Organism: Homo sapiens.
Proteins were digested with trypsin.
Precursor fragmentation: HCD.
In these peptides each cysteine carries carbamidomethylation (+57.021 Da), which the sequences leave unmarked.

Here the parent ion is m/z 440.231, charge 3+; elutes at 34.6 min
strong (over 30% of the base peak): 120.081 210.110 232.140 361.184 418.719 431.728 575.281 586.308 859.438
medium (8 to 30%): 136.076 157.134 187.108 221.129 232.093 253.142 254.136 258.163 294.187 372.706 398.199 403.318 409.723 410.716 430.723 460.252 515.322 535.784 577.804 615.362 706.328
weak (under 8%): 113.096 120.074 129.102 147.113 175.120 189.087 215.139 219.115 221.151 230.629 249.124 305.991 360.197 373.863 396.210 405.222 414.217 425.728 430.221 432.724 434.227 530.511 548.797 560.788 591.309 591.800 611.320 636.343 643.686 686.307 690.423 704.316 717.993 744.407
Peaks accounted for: imm F (120.081) | y1 (175.120) | a2 (221.129) | y4++ (230.629) | y2 (232.140) | b2 (249.124) | y3 (361.184) | b6++ (372.706) | b3 (405.222) | b7++ (430.221) | precursor-H2O+++ (434.227) | y4 (460.252) | y9++ (535.784) | y5 (575.281) | y10++ (586.308) | b5 (615.362) | y6-H2O (686.307) | y6 (704.316) | b6 (744.407) | b7 (859.438)
Candidates, best first:
1. FTRPLQ(deam)DVEGR (99%)
Modifications: deamidation on Q6
Elemental formula: C57H91N17O19
Share of listed intensity explained: 45%
Cleavages seen: 9 of 10
From protein: Obscurin-like protein 1 (OBSL1, O75147)
Taxon: Homo sapiens
Measured neutral mass: 1317.671 Da
Residues whose order the peaks leave open: P4-L5